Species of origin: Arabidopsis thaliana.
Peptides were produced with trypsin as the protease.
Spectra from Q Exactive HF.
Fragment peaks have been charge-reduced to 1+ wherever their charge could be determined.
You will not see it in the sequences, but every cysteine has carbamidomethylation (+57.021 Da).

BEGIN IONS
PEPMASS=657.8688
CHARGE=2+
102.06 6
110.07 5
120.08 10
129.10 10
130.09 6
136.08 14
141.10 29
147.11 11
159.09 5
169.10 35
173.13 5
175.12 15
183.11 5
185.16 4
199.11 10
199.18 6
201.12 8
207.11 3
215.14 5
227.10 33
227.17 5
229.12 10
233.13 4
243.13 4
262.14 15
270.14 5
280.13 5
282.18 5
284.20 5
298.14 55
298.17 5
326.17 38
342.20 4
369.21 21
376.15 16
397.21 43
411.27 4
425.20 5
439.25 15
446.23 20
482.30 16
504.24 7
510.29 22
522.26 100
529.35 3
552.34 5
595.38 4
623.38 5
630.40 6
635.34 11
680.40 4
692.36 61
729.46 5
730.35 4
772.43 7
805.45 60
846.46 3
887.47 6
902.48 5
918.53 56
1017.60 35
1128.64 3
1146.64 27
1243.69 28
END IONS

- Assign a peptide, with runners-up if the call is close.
  APEVILGLPYDK, 99%

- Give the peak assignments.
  {"immonium E": 102.06, "y1-H2O+": 129.10, "y1-NH3+": 130.09, "immonium Y": 136.08, "a2+": 141.10, "y1+": 147.11, "b2+": 169.10, "int. PE-CO": 199.11, "int. IL-CO": 199.18, "int. EV-CO": 201.12, "int. PE": 227.10, "int. IL": 227.17, "int. EV": 229.12, "y2+": 262.14, "a3+": 270.14, "b3-H2O+": 280.13, "int. ILG": 284.20, "b3+": 298.14, "int. PEV": 326.17, "int. EVI": 342.20, "a4+": 369.21, "int. PYD": 376.15, "b4+": 397.21, "y3+": 425.20, "int. PEVI": 439.25, "a5+": 482.30, "y4-H2O+": 504.24, "b5+": 510.29, "y4+": 522.26, "int. PEVIL": 552.34, "a6+": 595.38, "b6+": 623.38, "y5+": 635.34, "b7+": 680.40, "y6+": 692.36, "y7+": 805.45, "y8+": 918.53, "y9+": 1017.60, "y10-H2O+": 1128.64, "y10+": 1146.64, "y11+": 1243.69}